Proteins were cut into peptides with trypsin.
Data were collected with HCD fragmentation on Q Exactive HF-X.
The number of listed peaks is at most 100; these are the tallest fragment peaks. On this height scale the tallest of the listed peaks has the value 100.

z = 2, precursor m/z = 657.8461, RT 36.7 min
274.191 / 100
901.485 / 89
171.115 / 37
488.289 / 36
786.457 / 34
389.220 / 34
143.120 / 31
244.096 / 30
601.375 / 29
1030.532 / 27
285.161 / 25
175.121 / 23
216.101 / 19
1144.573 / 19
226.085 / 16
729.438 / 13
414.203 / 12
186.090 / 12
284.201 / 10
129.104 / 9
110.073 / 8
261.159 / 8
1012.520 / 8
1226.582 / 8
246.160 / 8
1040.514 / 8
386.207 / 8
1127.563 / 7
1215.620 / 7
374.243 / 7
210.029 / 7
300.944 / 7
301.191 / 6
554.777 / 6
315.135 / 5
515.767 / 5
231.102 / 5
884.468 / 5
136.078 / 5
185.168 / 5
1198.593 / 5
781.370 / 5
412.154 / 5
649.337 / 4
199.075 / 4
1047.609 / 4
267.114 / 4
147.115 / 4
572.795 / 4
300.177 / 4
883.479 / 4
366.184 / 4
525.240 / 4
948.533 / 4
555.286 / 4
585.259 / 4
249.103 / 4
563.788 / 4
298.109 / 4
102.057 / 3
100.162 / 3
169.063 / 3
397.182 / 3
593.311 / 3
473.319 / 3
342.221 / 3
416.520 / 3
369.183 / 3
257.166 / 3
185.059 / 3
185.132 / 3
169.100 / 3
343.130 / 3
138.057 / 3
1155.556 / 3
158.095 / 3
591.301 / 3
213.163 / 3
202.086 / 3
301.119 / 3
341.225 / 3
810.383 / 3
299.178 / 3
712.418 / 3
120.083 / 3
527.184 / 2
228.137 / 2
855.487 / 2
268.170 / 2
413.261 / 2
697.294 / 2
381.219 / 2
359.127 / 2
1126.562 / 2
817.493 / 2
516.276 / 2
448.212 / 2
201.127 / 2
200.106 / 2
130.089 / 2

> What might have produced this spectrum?
VANEN(deam)GQIVDVR - 99%

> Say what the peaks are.
274.19 = y2, 901.49 = y8, 171.12 = b2, 488.29 = y4, 786.46 = y7, 389.22 = y3, 143.12 = a2, 244.10 = internal-NE, 601.38 = y5, 1030.53 = y9, 285.16 = b3, 175.12 = y1, 216.10 = internal-NE-CO, 1144.57 = y10, 226.09 = internal-NE-H2O, 729.44 = y6, 414.20 = b4, 186.09 = internal-AN, 1012.52 = y9-H2O, 386.21 = a4, 1215.62 = y11, 315.14 = internal-ANE, 515.77 = y9++, 185.17 = internal-IV-CO, 1198.59 = y11-NH3, 649.34 = parent-NH3++, 572.80 = y10++, 883.48 = y8-H2O, 563.79 = y10-H2O++, 102.06 = imm. E, 257.17 = a3, 158.10 = y1-NH3, 213.16 = internal-IV, 301.12 = internal-N(deam)GQ, 341.23 = internal-QIV, 299.18 = internal-GQI, 697.29 = b7-NH3, 359.13 = internal-NEN(deam), 1126.56 = y10-H2O

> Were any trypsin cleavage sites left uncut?
No missed cleavages.

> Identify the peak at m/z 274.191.
Ion y2 is the peak at m/z 274.191: the last 2 residues (VR), charge 1+.